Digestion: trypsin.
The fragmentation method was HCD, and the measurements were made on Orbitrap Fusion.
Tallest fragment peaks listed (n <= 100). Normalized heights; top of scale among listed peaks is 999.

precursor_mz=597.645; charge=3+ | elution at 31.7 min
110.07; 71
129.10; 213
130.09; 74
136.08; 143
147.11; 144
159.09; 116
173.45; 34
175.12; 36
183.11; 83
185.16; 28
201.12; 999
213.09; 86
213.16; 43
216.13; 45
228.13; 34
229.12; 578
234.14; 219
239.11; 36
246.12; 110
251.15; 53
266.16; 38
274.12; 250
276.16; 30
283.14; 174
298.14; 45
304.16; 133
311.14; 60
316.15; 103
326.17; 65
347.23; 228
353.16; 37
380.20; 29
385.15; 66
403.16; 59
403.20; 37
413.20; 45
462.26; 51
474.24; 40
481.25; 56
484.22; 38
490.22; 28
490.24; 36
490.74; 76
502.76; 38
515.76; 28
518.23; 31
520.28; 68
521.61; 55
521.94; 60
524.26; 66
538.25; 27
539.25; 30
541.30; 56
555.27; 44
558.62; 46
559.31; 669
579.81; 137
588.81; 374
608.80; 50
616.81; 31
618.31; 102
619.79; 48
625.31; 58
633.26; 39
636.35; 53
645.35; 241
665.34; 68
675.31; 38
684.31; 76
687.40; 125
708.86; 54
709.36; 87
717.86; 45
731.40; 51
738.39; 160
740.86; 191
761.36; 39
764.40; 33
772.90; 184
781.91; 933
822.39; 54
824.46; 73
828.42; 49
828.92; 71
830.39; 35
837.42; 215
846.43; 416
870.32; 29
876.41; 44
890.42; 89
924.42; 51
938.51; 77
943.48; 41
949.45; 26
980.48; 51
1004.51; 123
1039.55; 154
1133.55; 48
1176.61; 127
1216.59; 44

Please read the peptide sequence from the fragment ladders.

The precursor is at m/z 597.645, its charge is 3+, and its neutral mass is 1789.913 Da.

Reading the y ions from the C-terminus, with water plus a proton (19.018) as the start:
y1 147.11: +128.09 = K
y2 234.14: +87.03 = S
y3 347.23: +113.09 = L/I
y4 462.26: +115.03 = D
y5 559.31: +97.05 = P
y6 687.40: +128.09 = K
y7 824.46: +137.06 = H
y8 938.51: +114.05 = N
y9 1039.55: +101.04 = T
y10 1176.61: +137.06 = H
Step from the last y ion to MH+: 614.31 = unidentified residues

b ladder from the N-terminus, baseline proton = 1.007:
b2 229.12: +228.11 = tentatively D + L/I, or E + V, or M + P, order unknown
b3 316.15: +87.03 = S

Between the cleavages of b 316.15 and y 1176.61, by the precursor mass: 299.17 = tentatively L/I + W, order unknown

Partial sequence: <gap 228.11>S<gap 299.17>HTNHKPDLSK. Any L could be I.

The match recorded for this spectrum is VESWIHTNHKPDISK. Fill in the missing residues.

228.11: VE, 228.111 by calculation
299.17: WI, 299.163 by calculation
Calculated mass 1789.911 Da; observed 1789.913 Da.

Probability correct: 99%
Annotated peaks:
147.11,y1
234.14,y2
347.23,y3
462.26,y4
559.31,y5
687.40,y6
824.46,y7
938.51,y8
1039.55,y9
520.28,y9^2
1176.61,y10
588.81,y10^2
645.35,y11^2
738.39,y12^2
781.91,y13^2
521.61,y13^3
846.43,y14^2
229.12,b2
316.15,b3
616.81,b10^2
665.34,b11^2
129.10,y1-H2O
130.09,y1-NH3
216.13,y2-H2O
541.30,y5-H2O
579.81,y10-H2O^2
636.35,y11-H2O^2
772.90,y13-H2O^2
837.42,y14-H2O^2
298.14,b3-H2O
484.22,b4-H2O
949.45,b8-H2O
201.12,a2
213.09,internal PD
239.11,internal HT
246.12,internal SW-CO
251.15,internal IH
266.16,internal HK
274.12,internal SW
326.17,internal PDI
353.16,internal HTN
380.20,internal NHK
385.15,internal ESW-H2O
403.16,internal ESW
413.20,internal PDIS
481.25,internal TNHK
490.22,internal HTNH
524.26,internal SWIH
110.07,immonium H
159.09,immonium W
521.94,y13^3 13C
Probably co-isolated: FYLEEGKYKDDNGGR/3 at m/z 597.62, with y1 175.12, b2 311.14, y4 403.20, y5 518.23, y6 633.26, y7 761.36, y8 924.42